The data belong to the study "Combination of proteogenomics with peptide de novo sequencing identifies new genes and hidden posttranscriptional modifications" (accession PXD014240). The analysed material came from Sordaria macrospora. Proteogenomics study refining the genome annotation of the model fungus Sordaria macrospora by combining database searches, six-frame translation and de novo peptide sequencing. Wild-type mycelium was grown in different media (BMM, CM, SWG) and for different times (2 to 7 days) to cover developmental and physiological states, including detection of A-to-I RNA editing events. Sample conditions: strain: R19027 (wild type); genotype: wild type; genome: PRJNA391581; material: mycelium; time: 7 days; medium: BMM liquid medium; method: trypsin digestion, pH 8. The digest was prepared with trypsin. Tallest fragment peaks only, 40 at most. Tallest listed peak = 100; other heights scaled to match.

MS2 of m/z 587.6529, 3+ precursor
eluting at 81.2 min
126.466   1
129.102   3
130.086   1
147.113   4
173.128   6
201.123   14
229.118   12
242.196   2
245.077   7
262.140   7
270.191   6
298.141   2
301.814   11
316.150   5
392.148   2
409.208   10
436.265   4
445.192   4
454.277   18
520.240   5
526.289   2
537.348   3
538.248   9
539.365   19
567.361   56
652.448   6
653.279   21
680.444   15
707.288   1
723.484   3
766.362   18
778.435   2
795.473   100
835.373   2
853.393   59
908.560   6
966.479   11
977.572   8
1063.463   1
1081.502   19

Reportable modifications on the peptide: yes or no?
Nope.

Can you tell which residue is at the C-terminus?
That is lysine (K).

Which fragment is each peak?
y1-18 = 129.10 | y1-17 = 130.09 | y1 = 147.11 | internal-SI-28 = 173.13 | internal-SI = 201.12 | internal-LD = 229.12 | a2 = 242.20 | internal-DE = 245.08 | y2 = 262.14 | b2 = 270.19 | internal-DIS-18 = 298.14 | internal-DIS = 316.15 | internal-DEF = 392.15 | y3 = 409.21 | b4-18 = 436.27 | internal-SLDE = 445.19 | b4 = 454.28 | y4-18 = 520.24 | internal-PSILD = 526.29 | y4 = 538.25 | a5 = 539.37 | b5 = 567.36 | a6 = 652.45 | y5 = 653.28 | b6 = 680.44 | y6 = 766.36 | b7 = 795.47 | y7 = 853.39 | b8 = 908.56 | y8 = 966.48 | b9-18 = 977.57 | y9 = 1081.50

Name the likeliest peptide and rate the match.
* RIPSILDISLDEFDK	near certain

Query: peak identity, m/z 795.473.
The identity of the m/z 795.473 peak is b7: the first 7 residues (RIPSILD), charge 1+.